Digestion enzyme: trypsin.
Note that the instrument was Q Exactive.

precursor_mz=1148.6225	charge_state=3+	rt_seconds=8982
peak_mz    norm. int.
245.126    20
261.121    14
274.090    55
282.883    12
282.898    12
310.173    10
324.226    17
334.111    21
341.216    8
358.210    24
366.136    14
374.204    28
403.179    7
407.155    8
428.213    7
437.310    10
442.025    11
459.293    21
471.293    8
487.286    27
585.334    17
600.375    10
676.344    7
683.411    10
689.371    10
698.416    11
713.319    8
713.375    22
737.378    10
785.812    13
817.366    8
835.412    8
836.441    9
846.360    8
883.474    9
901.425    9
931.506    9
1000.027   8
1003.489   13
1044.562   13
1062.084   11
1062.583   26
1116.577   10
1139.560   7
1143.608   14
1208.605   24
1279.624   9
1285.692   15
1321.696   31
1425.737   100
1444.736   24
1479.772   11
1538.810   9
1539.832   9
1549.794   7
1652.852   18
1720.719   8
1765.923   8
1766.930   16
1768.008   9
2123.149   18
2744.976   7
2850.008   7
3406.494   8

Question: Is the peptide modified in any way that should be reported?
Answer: No modifications to list.

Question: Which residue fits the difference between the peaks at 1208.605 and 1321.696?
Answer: For a gap of 113.091, the match is leucine or isoleucine (L/I), with residue mass 113.084.

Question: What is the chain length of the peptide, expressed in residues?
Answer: The peptide is 30 residues long.

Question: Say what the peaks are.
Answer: 245.126 [internal PF], 261.121 [b2], 310.173 [y2], 324.226 [internal PLI], 341.216 [internal LLN], 358.210 [internal IPF], 374.204 [b3], 407.155 [internal EYN], 428.213 [internal QGEI], 437.310 [internal PLII], 459.293 [a4], 471.293 [internal IPFL], 487.286 [b4], 585.334 [internal PFLLN], 600.375 [b5], 683.411 [b6-H2O], 698.416 [internal PFLLNL], 713.375 [y13++], 737.378 [y6], 836.441 [y7], 883.474 [y16++], 931.506 [b8], 1062.084 [y19++], 1062.583 [y19++ isotope], 1143.608 [y10], 1208.605 [b10], 1321.696 [b11], 1425.737 [y13], 1538.810 [y14], 1652.852 [y15], 1765.923 [y16], 1766.930 [y16 isotope], 2123.149 [y19]

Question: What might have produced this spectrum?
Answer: YPLIITTEYNIPFLLNLPGQGHLVQGEIYK - 99%

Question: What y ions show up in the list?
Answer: y2, y6, y7, y10, y13, y14, y15, y16 and y19.

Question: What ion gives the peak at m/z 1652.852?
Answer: m/z 1652.852 is identified as y15, representing the last 15 residues (NLPGQGHLVQGEIYK), charge 1+.

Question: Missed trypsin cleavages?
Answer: The peptide contains none.

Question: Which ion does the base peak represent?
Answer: The ion at m/z 1425.737 is y13, corresponding to the last 13 residues (PGQGHLVQGEIYK), charge 1+.